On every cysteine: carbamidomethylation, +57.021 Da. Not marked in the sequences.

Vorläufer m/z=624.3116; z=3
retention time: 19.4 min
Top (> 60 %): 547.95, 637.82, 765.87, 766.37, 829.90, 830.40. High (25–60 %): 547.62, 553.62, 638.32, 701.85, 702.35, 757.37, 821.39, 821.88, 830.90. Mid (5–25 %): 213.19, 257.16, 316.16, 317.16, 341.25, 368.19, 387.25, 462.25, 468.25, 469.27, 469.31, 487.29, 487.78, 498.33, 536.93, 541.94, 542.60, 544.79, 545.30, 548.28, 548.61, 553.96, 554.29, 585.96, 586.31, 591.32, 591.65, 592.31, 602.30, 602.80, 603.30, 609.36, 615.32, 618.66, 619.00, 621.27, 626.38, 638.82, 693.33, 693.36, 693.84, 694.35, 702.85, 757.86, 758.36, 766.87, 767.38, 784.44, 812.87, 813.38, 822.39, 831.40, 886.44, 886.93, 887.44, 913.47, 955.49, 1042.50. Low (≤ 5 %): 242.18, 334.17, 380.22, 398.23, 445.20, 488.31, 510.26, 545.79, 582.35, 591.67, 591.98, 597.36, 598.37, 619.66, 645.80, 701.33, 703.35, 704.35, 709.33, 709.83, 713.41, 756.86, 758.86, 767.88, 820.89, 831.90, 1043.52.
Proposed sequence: VLQQQADDAEERAERL
ID confidence: 99%
Modified residues: none
Chemical formula: C76H127N25O30
Error: -2.7 ppm
Bond coverage: 8 of 15
Observed mass: 1869.913 Da
Stretches of unproven order: A9-L16
Labelled peaks:
ion	m/z
y8++	487.29
y9++	544.79
y10++	602.30
y11++	637.82
y12++	701.85
y13++	765.87
y14++	829.90
y15++	886.44
b2+	213.19
b3+	341.25
b4+	469.27
b5+	597.36
y5-H2O+	626.38
precursor-H2O+++	618.66

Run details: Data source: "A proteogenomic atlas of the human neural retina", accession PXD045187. Origin (species): Homo sapiens. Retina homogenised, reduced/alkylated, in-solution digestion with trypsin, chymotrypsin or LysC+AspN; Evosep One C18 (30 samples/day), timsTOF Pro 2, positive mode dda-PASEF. Experimental condition: material: neural retina; clinical group: healthy (no visual impairment). Proteolytic enzyme: chymotrypsin. MS/MS acquired on timsTOF Pro 2. Fragment masses are of low resolution, good to about 0.5 m/z.